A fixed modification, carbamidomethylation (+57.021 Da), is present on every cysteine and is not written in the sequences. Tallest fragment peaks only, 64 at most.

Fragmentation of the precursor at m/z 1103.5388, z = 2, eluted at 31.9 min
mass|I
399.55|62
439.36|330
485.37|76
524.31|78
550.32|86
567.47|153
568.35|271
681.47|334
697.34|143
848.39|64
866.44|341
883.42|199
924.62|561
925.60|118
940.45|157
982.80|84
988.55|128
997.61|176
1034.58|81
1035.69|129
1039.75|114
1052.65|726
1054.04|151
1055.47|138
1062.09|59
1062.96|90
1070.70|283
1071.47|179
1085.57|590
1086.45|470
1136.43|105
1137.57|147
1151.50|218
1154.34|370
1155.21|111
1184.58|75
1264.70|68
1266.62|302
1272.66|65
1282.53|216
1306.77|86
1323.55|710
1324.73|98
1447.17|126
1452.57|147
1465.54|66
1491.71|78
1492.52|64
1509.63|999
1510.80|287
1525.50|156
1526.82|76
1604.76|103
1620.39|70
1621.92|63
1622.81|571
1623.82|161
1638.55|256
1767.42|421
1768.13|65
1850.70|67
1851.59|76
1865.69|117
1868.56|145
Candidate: VIQNELGEGDVQNELETYR
Confidence in the match: high, 99%
Modifications: none
Formula: C93H148N26O36
Intensity explained: 73%
Bond coverage: 14 of 18
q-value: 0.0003
Protein match: Lon protease (lon1_2, A0A1F2PIH4)
Position in protein: 256-274
Organism: Acetobacterium wieringae
Measured neutral mass: 2205.063 Da
Stretches of unproven order: N4-E5, N13-E14, T17-R19
Marked peaks: 439.36: y3 | 550.32: y4-H2O | 567.47: y9-H2O++ or b5-NH3 | 568.35: y4 | 681.47: y5 | 697.34: b6 | 866.44: b8-NH3 | 883.42: b8 | 924.62: y7 | 925.60: y7 iso1 | 940.45: b9 | 988.55: y17-H2O++ | 997.61: y17++ | 1034.58: y8-H2O | 1052.65: y8 | 1054.04: y18++ | 1055.47: b10 | 1136.43: b11-H2O | 1137.57: b11-NH3 | 1151.50: y9 | 1154.34: b11 | 1155.21: b11 iso1 | 1264.70: b12-H2O | 1266.62: y10 | 1282.53: b12 | 1323.55: y11 | 1324.73: y11 iso1 | 1452.57: y12 | 1491.71: y13-H2O | 1492.52: y13-H2O iso1 | 1509.63: y13 | 1510.80: y13 iso1 | 1525.50: b14 | 1604.76: y14-H2O | 1621.92: b15-NH3 | 1622.81: y14 | 1623.82: y14 iso1 | 1638.55: b15 | 1850.70: b17-H2O | 1851.59: b17-H2O iso1 | 1865.69: y16

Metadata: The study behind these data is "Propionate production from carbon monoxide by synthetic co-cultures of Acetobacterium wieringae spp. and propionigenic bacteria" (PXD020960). The study's record names Acetobacterium wieringae and Anaerotignum neopropionicum DSM 3847. Digestion enzyme: trypsin. The instrument in this experiment was LTQ Orbitrap; ions were fragmented by CID. Expect fragment mass errors of up to 0.5 m/z.